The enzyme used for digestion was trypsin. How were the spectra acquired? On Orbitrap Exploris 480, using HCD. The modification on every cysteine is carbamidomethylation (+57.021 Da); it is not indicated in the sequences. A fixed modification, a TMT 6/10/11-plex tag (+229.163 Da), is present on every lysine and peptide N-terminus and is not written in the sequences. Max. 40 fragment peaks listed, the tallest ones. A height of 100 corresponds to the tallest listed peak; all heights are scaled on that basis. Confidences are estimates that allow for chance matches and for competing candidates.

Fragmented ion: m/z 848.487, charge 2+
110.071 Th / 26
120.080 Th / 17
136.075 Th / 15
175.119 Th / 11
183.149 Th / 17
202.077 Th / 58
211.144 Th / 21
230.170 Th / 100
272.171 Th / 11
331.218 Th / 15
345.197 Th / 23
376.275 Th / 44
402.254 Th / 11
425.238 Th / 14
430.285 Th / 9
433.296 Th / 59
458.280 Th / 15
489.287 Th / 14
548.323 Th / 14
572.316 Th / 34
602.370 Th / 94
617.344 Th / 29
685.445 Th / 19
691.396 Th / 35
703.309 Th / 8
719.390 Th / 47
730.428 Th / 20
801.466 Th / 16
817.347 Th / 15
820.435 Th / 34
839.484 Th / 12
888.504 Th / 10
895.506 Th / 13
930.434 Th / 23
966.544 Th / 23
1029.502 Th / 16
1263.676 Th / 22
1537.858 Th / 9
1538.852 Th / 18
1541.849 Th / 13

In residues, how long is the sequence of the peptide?
Its length is 12 residues.

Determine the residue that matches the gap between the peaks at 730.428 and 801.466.
The gap comes to 71.038. The residue that fits is alanine (A), residue mass 71.037.

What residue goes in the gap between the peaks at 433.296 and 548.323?
The distance between the peaks is 115.027, which fits the residue mass of aspartate (D), 115.027.

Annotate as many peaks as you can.
- y1 +K, 376.275
- y2 +G, 433.296
- y3 +D, 548.323
- y6 +SFI, 895.506
- y7 +A, 966.544
- b1 +T, 331.218
- b2 +A, 402.254
- b3 +S, 489.287
- b4 +Q, 617.344
- b5 +I, 730.428
- b6 +A, 801.466
- b7 +S, 888.504
- b10 +FID, 1263.676
- prec-H2O++, 839.484
- immonium F, 120.080
- whole tag, 230.170

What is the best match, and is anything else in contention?
TASQIASFIDGK
Conf.: very strong, 99%

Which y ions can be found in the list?
y1, y2, y3, y6 and y7.